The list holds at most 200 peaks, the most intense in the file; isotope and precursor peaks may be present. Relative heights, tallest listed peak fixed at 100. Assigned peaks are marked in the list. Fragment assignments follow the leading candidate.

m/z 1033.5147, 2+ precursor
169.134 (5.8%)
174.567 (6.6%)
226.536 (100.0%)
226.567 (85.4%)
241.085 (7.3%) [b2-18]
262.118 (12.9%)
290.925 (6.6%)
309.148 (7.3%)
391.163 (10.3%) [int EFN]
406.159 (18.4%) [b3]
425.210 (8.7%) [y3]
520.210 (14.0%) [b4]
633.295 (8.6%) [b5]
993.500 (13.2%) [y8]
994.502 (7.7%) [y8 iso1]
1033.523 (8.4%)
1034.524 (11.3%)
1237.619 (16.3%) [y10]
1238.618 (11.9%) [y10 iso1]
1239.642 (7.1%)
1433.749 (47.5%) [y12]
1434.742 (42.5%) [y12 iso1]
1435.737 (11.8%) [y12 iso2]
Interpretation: [Acetyl]-SEFNIPVPFPEKVDYSR (0.90)
PTMs: acetylation on the N-terminus | Mass error: -0.4 ppm | Share of listed intensity explained: 46% | Bond coverage: 6 of 16 | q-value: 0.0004 | Protein: AMP-dependent synthetase/ligase domain-containing protein (FOMPIDRAFT_1021105, S8G738) | Order not fixed by the main ion series: S1-F3, P6-V7, P8-F9, P10-D14, Y15-R17

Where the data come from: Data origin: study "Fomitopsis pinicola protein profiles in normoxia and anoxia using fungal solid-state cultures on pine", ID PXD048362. The sample is from Fomitopsis pinicola. Protein digestion was performed with trypsin. MS used: Orbitrap Exploris 480.